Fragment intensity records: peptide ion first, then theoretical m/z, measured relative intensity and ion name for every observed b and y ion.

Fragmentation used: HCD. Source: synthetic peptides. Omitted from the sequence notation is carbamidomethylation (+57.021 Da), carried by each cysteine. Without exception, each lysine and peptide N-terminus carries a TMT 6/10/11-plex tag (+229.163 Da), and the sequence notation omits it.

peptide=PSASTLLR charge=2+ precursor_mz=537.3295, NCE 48
175.119 / 100 y1
288.203 / 10 y2
401.287 / 7 y3
414.255 / 11 b2
485.292 / 16 b3
502.335 / 2 y4
572.324 / 27 b4
589.367 / 3 y5
660.404 / 3 y6
673.372 / 26 b5
747.436 / 3 y7
786.456 / 4 b6

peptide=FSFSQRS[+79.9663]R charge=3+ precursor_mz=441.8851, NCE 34
175.119 / 25 y1
377.239 / 27 b1
464.271 / 100 b2
491.769 / 8 b6++
611.339 / 31 b3
698.371 / 8 b4
826.430 / 3 b5

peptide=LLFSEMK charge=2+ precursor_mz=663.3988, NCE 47
343.254 / 100 b1
376.276 / 32 y1
456.338 / 47 b2
507.316 / 20 y2
603.407 / 14 b3
636.359 / 7 y3
690.439 / 9 b4
723.391 / 12 y4
819.481 / 7 b5
870.459 / 6 y5
950.522 / 1 b6
983.543 / 4 y6

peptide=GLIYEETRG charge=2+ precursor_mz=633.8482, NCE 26
232.140 / 2 y2
287.192 / 7 b1
333.188 / 100 y3
400.276 / 19 b2
462.231 / 21 y4
513.360 / 28 b3
591.273 / 4 y5
596.332 / 53 b8++
676.423 / 19 b4
754.337 / 17 y6
805.466 / 40 b5
867.421 / 13 y7
934.508 / 98 b6
980.505 / 6 y8
1035.556 / 8 b7

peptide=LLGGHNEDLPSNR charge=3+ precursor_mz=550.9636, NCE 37
175.119 / 12 y1
237.127 / 5 y4++
289.162 / 2 y2
343.254 / 13 b1
354.224 / 33 b5++
376.194 / 7 y3
411.245 / 37 b6++
456.338 / 9 b2
473.247 / 74 y4
475.766 / 15 b7++
513.360 / 19 b3
533.280 / 47 b8++
541.255 / 2 y9++
570.381 / 100 b4
586.331 / 57 y5
589.822 / 3 b9++
654.818 / 1 y12++
701.358 / 24 y6
707.440 / 12 b5
830.400 / 16 y7
944.443 / 21 y8
1065.553 / 2 b8
1195.545 / 1 y11

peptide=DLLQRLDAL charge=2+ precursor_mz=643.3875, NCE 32
132.102 / 2 y1
203.139 / 3 y2
345.197 / 14 b1
428.266 / 11 b5++
458.281 / 6 b2
484.808 / 4 b6++
542.322 / 100 b7++
571.365 / 12 b3
577.840 / 11 b8++
587.351 / 28 y5
699.424 / 7 b4
715.410 / 3 y6
828.494 / 4 y7
941.578 / 10 y8

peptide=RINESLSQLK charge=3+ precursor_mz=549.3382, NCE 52
193.639 / 21 b1++
250.181 / 1 b2++
307.203 / 16 b3++
371.724 / 31 b4++
376.276 / 100 y1
386.271 / 26 b1
415.240 / 28 b5++
471.782 / 5 b6++
489.360 / 43 y2
499.355 / 10 b2
515.298 / 5 b7++
613.398 / 9 b3
617.418 / 7 y3
704.450 / 11 y4
742.441 / 15 b4
829.473 / 9 b5
942.557 / 2 b6
1029.589 / 4 b7